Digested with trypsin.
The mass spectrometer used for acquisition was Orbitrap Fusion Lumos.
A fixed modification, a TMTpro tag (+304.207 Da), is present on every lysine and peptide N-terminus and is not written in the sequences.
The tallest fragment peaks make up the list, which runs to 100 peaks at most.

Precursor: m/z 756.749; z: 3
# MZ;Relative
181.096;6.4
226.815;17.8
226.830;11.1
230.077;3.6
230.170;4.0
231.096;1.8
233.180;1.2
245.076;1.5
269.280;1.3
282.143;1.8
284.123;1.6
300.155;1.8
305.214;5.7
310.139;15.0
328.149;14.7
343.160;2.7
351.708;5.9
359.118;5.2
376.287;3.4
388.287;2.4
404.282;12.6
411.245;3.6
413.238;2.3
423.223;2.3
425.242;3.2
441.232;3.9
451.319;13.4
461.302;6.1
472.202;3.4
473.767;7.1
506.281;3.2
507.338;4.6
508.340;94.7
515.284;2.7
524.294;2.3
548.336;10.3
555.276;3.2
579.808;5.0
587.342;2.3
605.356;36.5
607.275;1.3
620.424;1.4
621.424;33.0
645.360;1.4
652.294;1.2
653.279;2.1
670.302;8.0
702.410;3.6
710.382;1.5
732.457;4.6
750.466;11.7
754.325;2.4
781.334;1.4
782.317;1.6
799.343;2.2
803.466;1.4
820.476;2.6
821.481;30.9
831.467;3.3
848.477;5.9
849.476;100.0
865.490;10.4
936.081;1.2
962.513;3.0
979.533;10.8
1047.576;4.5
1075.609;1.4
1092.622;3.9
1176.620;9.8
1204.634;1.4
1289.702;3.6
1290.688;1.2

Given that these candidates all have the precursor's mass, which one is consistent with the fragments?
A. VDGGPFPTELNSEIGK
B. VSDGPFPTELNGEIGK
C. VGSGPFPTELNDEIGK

Best fit: C
Per candidate, the matched b and y ions number 6 for A, 5 for B and 17 for C.

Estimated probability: 99%
Peak identities:
m/z 451.319: y1
m/z 508.340: y2
m/z 621.424: y3
m/z 750.466: y4
m/z 865.490: y5
m/z 979.533: y6
m/z 1092.622: y7
m/z 710.382: y10++
m/z 404.282: b1
m/z 461.302: b2
m/z 548.336: b3
m/z 605.356: b4
m/z 702.410: b5
m/z 849.476: b6
m/z 1047.576: b8
m/z 1176.620: b9
m/z 1289.702: b10
m/z 732.457: y4-H2O
m/z 962.513: y6-NH3
m/z 1204.634: y8-NH3
m/z 587.342: b4-H2O
m/z 831.467: b6-H2O
m/z 376.287: a1
m/z 821.481: a6
m/z 230.077: internal ND
m/z 231.096: internal TE
m/z 245.076: internal DE
m/z 282.143: internal EIG-H2O
m/z 300.155: internal EIG
m/z 310.139: internal PTE-H2O
m/z 328.149: internal PTE
m/z 343.160: internal LND
m/z 359.118: internal NDE
m/z 441.232: internal PTEL
m/z 472.202: internal ELND
m/z 555.276: internal PTELN
m/z 670.302: internal PTELND
m/z 305.214: whole tag